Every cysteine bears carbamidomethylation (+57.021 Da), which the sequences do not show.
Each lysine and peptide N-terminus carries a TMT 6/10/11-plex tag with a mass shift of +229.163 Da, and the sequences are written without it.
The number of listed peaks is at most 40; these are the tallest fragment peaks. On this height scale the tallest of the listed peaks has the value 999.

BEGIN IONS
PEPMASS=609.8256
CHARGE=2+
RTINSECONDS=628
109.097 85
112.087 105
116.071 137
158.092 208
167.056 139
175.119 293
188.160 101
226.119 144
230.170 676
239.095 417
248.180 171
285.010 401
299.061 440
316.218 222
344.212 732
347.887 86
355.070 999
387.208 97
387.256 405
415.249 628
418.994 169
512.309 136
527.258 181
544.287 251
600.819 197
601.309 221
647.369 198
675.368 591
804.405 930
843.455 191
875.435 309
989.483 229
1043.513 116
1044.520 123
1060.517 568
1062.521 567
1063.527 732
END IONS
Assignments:
175.119 y1
544.287 y6
804.405 y8
875.435 y9
344.212 b1
415.249 b2
512.309 b3
675.368 b4
843.455 b6
1044.520 b9
158.092 y1-17
527.258 y6-17
316.218 a1
387.256 a2
647.369 a4
600.819 parent-18^2
601.309 parent-17^2
226.119 int(PAG)
112.087 immonium R-17
230.170 intact tag
Match: NAPYPAGSGR, probability 0.99
Molecular formula: C50[13C]4H84N15[15N]O16; Calculated monoisotopic mass: 1217.6356 Da; Precursor error: +0.9 ppm; Protein's organism: Gallus gallus; Precursor neutral mass: 1217.637 Da; Stretches of unproven order: P5-A6, G7-G9

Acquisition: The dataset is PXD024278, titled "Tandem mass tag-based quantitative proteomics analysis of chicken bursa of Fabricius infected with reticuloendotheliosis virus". Sample species: Gallus gallus. Experimental condition: strain: specific-pathogen-free chicken; material: bursa of Fabricius; fraction: 8. Protease for the digest: trypsin. Fragmentation: HCD; instrument: Q Exactive Plus.